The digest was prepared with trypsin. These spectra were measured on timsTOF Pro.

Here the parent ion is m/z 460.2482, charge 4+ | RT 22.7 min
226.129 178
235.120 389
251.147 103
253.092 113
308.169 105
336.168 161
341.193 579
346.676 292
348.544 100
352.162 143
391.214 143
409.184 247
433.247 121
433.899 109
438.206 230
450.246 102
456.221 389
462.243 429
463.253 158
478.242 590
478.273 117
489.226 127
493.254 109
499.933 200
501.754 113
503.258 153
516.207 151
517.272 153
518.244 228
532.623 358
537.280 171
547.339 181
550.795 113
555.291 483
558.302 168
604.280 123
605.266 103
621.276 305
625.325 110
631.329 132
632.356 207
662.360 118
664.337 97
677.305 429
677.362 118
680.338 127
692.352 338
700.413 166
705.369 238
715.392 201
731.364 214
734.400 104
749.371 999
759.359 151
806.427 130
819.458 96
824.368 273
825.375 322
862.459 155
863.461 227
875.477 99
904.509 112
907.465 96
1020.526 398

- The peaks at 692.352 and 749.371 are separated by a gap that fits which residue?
  The gap comes to 57.019. The residue that fits is glycine (G), residue mass 57.021.

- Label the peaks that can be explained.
  341.193 = y3; 456.221 = y4; 555.291 = y5; 692.352 = y6; 346.676 = y6²⁺; 749.371 = y7; 862.459 = y8; 1020.526 = y10; 478.242 = b4; 705.369 = b6; 875.477 = b8; 499.933 = b14³⁺; 438.206 = y4-H2O; 537.280 = y5-H2O; 731.364 = y7-H2O; 558.302 = y11-H2O²⁺; 450.246 = a4; 235.120 = internal PH; 253.092 = internal DH; 352.162 = internal HVD; 409.184 = internal GHVD; 632.356 = internal PHINIG

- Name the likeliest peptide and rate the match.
  DKPHINIGTIGHVDHGK
Reliability: 0.99